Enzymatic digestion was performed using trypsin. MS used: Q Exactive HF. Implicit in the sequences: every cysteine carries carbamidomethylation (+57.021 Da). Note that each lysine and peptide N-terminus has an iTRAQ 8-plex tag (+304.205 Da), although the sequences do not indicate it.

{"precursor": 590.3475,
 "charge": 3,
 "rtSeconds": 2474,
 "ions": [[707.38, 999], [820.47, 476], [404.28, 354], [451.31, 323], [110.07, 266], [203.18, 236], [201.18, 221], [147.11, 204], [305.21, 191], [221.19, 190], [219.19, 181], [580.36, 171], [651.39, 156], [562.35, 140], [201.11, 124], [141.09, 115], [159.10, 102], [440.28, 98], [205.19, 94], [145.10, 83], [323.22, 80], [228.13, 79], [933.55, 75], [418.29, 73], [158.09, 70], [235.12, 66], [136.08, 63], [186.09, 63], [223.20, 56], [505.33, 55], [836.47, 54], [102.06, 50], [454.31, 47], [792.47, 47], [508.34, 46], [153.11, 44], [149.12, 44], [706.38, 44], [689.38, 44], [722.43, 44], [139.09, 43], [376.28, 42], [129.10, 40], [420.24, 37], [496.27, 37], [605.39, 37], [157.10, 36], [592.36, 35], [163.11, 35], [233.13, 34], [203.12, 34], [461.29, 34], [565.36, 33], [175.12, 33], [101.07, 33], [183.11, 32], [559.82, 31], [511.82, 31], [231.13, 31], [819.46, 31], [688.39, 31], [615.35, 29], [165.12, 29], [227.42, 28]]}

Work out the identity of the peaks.
451.31 y1 | 580.36 y2 | 651.39 y3 | 722.43 y4 | 836.47 y5 | 404.28 b1 | 505.33 b2 | 592.36 b3 | 707.38 b4 | 820.47 b5 | 933.55 b6 | 562.35 y2-18 | 689.38 b4-18 | 376.28 a1 | 792.47 a5 | 158.09 NA-28 internal | 186.09 NA internal | 228.13 IN internal | 102.06 E immonium | 305.21 cleaved tag

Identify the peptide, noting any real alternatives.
{"VTSDIINAAEK": "high"}

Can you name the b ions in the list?
b1, b2, b3, b4, b5 and b6.

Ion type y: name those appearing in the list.
y1, y2, y3, y4 and y5.